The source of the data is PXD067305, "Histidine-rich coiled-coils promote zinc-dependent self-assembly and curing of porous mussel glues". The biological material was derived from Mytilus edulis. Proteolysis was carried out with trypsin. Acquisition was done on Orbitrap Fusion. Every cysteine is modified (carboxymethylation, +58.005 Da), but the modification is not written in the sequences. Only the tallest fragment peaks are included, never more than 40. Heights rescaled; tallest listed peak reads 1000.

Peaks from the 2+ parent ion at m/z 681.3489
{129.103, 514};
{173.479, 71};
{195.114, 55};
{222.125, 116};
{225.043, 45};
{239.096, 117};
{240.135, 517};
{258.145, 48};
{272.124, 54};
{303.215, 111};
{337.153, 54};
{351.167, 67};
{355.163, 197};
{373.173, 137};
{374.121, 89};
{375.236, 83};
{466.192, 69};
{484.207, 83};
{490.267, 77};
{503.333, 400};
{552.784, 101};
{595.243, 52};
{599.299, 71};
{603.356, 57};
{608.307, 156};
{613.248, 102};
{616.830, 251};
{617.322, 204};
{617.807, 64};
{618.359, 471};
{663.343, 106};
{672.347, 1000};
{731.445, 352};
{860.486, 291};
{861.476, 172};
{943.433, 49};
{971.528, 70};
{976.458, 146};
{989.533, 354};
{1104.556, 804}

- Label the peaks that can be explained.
  y2 303.215 | y4 503.333 | y5 618.359 | y6 731.445 | y7 860.486 | y8 989.533 | y9 1104.556 | y9^2 552.784 | y10^2 616.830 | b2 258.145 | b3 373.173 | y1-H2O 129.103 | y8-H2O 971.528 | b2-H2O 240.135 | b3-H2O 355.163 | b4-H2O 484.207 | b5-H2O 613.248 | b10-H2O^2 599.299 | precursor-H2O^2 672.347 | int. DEE 374.121

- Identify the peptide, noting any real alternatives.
  EKDEEIDSIRK
Confidence: 0.99

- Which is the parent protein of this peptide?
  Paramyosin (MEDL_24660, A0A8S3RM96), residues 504 to 514.

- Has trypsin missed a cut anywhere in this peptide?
  2, namely after K2 and R10.

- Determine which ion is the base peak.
  m/z 672.347 is labelled precursor-H2O^2, which refers to the whole peptide after loss of water.